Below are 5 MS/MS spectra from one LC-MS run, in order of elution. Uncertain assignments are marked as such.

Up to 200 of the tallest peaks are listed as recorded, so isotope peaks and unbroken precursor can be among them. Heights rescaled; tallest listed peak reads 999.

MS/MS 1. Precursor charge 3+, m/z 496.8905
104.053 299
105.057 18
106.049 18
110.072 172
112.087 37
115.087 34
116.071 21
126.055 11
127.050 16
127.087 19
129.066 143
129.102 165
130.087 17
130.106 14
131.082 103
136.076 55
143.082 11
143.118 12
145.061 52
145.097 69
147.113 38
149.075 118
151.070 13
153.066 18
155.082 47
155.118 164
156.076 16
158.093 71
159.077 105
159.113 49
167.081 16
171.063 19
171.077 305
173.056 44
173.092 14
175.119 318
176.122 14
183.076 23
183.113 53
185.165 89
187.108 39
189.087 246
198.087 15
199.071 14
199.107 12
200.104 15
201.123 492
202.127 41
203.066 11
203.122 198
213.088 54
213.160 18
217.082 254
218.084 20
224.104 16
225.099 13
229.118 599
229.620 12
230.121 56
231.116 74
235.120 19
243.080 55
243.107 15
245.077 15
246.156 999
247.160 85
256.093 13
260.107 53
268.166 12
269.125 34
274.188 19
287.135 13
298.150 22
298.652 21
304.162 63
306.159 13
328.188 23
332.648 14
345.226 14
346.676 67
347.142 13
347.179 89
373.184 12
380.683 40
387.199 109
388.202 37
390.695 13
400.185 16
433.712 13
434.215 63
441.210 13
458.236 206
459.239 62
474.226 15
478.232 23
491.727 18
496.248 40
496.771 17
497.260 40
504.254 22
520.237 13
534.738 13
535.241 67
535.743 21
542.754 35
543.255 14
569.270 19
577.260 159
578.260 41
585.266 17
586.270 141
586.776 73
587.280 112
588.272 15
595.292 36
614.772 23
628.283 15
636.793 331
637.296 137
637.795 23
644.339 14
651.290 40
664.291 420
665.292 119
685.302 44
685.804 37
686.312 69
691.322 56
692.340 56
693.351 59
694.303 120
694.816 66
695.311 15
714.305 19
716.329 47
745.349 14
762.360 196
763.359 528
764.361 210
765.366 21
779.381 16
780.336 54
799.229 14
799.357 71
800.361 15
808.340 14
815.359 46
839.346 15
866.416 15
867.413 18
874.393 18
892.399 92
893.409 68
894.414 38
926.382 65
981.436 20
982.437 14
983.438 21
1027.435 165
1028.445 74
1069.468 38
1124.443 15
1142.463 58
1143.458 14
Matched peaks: {"175.119": "y(1)", "246.156": "y(2)", "458.236": "y(4)", "799.357": "y(7)", "400.185": "y(7)^2+", "478.232": "y(8)^2+", "542.754": "y(9)^2+", "586.270": "y(10)^2+", "636.793": "y(11)^2+", "694.303": "y(12)^2+", "217.082": "b(2)", "158.093": "y(1)-NH3", "441.210": "y(4)-NH3", "569.270": "y(5)-H2O", "577.260": "y(10)-H2O^2+", "628.283": "y(11)-NH3^2+", "685.302": "y(12)-H2O^2+", "199.071": "b(2)-H2O", "189.087": "a(2)", "373.184": "internal SER", "112.087": "immonium R-NH3", "176.122": "y(1) isotope", "218.084": "b(2) isotope", "247.160": "y(2) isotope", "459.239": "y(4) isotope", "543.255": "y(9)^2+ isotope", "586.776": "y(10)^2+ isotope", "637.296": "y(11)^2+ isotope", "637.795": "y(11)^2+ 2nd isotope", "685.804": "y(12)-H2O^2+ isotope", "800.361": "y(7) isotope"}
Assignment: TDTSERPDEPDAR (prob. 99%)
Taxon: Myxococcus xanthus
Observed mass: 1487.650 Da

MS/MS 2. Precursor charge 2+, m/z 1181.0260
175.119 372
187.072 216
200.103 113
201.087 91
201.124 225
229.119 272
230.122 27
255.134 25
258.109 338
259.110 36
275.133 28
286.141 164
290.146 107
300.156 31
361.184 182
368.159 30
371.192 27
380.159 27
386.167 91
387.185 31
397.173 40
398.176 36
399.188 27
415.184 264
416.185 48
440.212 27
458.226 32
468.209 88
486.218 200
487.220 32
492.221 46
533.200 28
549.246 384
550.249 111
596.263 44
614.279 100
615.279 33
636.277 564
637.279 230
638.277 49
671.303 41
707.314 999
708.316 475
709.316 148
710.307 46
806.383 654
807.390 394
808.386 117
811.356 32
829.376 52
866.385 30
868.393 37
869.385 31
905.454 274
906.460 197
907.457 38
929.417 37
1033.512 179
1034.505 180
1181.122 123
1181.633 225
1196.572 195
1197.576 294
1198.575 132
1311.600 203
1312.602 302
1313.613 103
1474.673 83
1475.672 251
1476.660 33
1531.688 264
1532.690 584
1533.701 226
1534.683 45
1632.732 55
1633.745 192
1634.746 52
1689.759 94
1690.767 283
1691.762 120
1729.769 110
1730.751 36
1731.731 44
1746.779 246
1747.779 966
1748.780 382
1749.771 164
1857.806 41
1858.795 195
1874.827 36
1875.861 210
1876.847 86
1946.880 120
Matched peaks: -
Assignment: unassigned
Observed mass: 2360.037 Da

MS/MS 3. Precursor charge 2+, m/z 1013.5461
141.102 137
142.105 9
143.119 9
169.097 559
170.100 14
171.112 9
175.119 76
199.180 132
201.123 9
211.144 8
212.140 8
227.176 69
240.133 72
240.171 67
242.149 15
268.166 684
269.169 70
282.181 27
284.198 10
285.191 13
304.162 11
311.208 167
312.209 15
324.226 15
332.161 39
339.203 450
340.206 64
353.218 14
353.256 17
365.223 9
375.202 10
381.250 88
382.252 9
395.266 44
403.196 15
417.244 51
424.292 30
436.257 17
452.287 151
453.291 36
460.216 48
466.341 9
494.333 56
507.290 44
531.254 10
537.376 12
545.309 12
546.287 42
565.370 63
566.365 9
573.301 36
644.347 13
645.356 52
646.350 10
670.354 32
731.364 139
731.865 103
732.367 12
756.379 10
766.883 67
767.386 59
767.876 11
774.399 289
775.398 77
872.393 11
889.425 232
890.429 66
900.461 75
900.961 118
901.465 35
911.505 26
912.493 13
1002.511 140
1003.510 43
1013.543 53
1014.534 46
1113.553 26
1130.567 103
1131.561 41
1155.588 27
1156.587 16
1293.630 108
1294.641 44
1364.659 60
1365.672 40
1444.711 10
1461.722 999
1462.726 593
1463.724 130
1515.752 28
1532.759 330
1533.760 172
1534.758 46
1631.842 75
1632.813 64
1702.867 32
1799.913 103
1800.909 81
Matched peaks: -
Assignment: unassigned
Observed mass: 2025.078 Da

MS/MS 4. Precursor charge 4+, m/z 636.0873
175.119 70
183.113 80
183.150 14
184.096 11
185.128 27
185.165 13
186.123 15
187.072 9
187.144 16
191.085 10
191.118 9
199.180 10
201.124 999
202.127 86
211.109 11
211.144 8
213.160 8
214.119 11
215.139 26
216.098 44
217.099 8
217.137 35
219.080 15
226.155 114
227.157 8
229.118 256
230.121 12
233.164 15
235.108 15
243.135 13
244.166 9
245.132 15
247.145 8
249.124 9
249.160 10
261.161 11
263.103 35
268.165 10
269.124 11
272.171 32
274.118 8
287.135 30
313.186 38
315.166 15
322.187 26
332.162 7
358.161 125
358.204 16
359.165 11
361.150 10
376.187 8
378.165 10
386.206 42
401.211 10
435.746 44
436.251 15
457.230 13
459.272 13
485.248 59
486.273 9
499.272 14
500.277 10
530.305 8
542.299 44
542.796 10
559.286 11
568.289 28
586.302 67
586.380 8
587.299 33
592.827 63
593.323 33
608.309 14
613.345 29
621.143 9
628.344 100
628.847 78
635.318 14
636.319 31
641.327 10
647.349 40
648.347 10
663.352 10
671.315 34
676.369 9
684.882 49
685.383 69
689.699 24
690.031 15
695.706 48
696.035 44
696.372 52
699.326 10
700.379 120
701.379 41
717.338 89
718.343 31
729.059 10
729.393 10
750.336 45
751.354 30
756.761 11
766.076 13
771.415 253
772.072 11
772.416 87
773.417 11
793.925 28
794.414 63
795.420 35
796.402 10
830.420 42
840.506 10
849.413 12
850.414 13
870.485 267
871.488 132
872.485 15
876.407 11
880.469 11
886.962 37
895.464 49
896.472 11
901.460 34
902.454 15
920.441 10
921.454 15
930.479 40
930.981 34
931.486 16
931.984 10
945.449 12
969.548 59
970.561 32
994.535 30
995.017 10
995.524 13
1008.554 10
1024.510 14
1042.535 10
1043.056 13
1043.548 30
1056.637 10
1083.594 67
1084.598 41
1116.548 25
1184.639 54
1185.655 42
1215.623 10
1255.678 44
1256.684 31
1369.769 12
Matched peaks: {"175.119": "y(1)", "322.187": "y(2)", "485.248": "y(3)", "613.345": "y(4)", "700.379": "y(5)", "771.415": "y(6)", "386.206": "y(6)^2+", "870.485": "y(7)", "435.746": "y(7)^2+", "969.548": "y(8)", "1083.594": "y(9)", "542.299": "y(9)^2+", "1184.639": "y(10)", "592.827": "y(10)^2+", "1255.678": "y(11)", "628.344": "y(11)^2+", "684.882": "y(12)^2+", "793.925": "y(14)^2+", "886.962": "y(15)^2+", "930.479": "y(16)^2+", "994.535": "y(17)^2+", "663.352": "y(17)^3+", "1043.056": "y(18)^2+", "695.706": "y(18)^3+", "229.118": "b(2)", "358.161": "b(3)", "457.230": "b(4)", "1042.535": "b(9)", "676.369": "y(12)-NH3^2+", "211.109": "b(2)-H2O", "1024.510": "b(9)-H2O", "201.124": "a(2)", "185.128": "internal LA", "186.123": "internal NV-CO", "191.085": "internal SM-CO", "214.119": "internal NV", "215.139": "internal IE-CO", "216.098": "internal TN", "217.137": "internal ML-CO", "219.080": "internal SM", "226.155": "internal PK", "243.135": "internal IE", "245.132": "internal ML", "269.124": "internal ATN-H2O", "274.118": "internal SW", "287.135": "internal ATN", "313.186": "internal PKS", "315.166": "internal TNV", "332.162": "internal SML", "361.150": "internal SWS", "586.302": "internal PKSWS", "717.338": "internal PKSWSM", "202.127": "a(2) isotope", "217.099": "internal TN isotope", "227.157": "internal PK isotope", "230.121": "b(2) isotope", "359.165": "b(3) isotope", "436.251": "y(7)^2+ isotope", "542.796": "y(9)^2+ isotope", "628.847": "y(11)^2+ isotope", "685.383": "y(12)^2+ isotope", "696.035": "y(18)^3+ isotope", "696.372": "y(18)^3+ 2nd isotope", "701.379": "y(5) isotope", "718.343": "internal PKSWSM isotope", "772.416": "y(6) isotope", "773.417": "y(6) 2nd isotope", "871.488": "y(7) isotope", "872.485": "y(7) 2nd isotope", "930.981": "y(16)^2+ isotope", "931.486": "y(16)^2+ 2nd isotope", "931.984": "y(16)^2+ 3rd isotope", "1084.598": "y(9) isotope", "1256.684": "y(11) isotope"}
Assignment: DIEVPKSWSMLATNVVASKYFR (prob. 99%)
Taxon: Myxococcus xanthus
Observed mass: 2540.320 Da

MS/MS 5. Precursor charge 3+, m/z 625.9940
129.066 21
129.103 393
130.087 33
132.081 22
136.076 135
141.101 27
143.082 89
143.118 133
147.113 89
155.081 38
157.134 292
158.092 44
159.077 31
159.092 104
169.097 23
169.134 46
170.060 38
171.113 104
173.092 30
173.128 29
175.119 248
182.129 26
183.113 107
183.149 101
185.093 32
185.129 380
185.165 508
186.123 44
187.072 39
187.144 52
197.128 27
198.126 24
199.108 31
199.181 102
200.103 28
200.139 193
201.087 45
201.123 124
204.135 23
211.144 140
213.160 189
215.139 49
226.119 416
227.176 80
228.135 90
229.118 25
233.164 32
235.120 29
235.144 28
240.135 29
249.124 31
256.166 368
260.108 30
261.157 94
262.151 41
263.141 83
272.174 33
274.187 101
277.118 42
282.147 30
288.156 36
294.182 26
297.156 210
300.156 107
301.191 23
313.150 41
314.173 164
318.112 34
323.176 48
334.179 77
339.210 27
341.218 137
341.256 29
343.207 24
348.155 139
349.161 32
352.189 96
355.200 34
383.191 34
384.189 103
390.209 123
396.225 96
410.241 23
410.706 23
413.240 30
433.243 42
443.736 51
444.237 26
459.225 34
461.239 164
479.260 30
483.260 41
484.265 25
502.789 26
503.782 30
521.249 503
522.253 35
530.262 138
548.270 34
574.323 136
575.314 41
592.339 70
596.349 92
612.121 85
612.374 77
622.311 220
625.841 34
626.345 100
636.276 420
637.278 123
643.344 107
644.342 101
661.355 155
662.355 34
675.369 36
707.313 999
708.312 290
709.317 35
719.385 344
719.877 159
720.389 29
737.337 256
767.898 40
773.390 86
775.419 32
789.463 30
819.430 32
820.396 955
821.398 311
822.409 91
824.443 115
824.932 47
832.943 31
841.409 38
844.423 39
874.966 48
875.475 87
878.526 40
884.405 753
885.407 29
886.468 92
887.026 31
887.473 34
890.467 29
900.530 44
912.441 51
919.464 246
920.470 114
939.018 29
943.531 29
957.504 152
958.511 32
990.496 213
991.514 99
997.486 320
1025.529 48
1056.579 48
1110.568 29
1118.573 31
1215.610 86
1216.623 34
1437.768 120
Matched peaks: {"175.119": "y(1)", "262.151": "y(2)", "390.209": "y(3)", "521.249": "y(4)", "636.276": "y(5)", "707.313": "y(6)", "820.396": "y(7)", "410.706": "y(7)^2+", "919.464": "y(8)", "990.496": "y(9)", "1215.610": "y(11)", "185.129": "b(2)", "314.173": "b(3)", "461.239": "b(4)", "574.323": "b(5)", "661.355": "b(6)", "886.468": "b(8)", "957.504": "b(9)", "1056.579": "b(10)", "158.092": "y(1)-NH3", "773.390": "y(14)-NH3^2+", "643.344": "b(6)-H2O", "157.134": "a(2)", "433.243": "a(4)", "297.156": "internal PQA", "300.156": "internal IAD", "313.150": "internal SPQ", "318.112": "internal ADM", "348.155": "internal AEF", "384.189": "internal SPQA", "396.225": "internal PQAV", "349.161": "internal AEF isotope", "522.253": "y(4) isotope", "637.278": "y(5) isotope", "662.355": "b(6) isotope", "708.312": "y(6) isotope", "709.317": "y(6) 2nd isotope", "821.398": "y(7) isotope", "887.473": "b(8) isotope", "920.470": "y(8) isotope", "958.511": "b(9) isotope", "1216.623": "y(11) isotope"}
Assignment: IAEFLSPQAVIADMQSR (prob. 99%)
Taxon: Myxococcus xanthus
Observed mass: 1874.960 Da

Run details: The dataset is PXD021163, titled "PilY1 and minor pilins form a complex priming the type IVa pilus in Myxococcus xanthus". The sample under study is from Myxococcus xanthus DK 1622. The sample: strain: DK1622 derivative. enzyme=trypsin. Note that the instrument was Q Exactive.